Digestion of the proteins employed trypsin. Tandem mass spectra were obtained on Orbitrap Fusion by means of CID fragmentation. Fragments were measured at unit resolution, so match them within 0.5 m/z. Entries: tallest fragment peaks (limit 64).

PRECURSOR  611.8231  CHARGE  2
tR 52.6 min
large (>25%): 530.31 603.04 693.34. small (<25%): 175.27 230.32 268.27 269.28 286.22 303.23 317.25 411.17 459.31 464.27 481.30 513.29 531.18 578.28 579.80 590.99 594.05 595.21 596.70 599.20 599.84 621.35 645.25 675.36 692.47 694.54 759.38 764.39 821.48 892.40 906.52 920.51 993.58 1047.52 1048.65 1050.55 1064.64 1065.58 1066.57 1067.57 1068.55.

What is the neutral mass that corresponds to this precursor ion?
Computed: 1221.632 Da. Method: (m/z − 1.00728) × 2.

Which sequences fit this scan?
(+229.16)-SFNDAGVQR
ID confidence: secure, 99%
Lower-ranked matches: n/a

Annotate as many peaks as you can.
530.31 is y5 | 693.34 is b4 | 603.04 is precursor-H2O^2 | 920.51 is b7 | 821.48 is b6 | 1048.65 is b8 | 531.18 is y5 iso1 | 764.39 is b5 | 906.52 is y8 | 230.32 is y4^2 | 286.22 is y2-NH3 | 317.25 is b1 | 578.28 is b3 | 459.31 is y4 | 464.27 is b2 | 513.29 is y5-NH3 | 759.38 is y7 | 675.36 is b4-H2O | 303.23 is y2

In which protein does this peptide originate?
Autophagy-related protein 27 (PAPYR_838, A0ABQ8V154), residues 61 to 69.

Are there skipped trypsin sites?
Zero missed sites.

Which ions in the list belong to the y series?
y2, y4, y5, y7 and y8.

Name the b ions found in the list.
b1, b2, b3, b4, b5, b6, b7 and b8.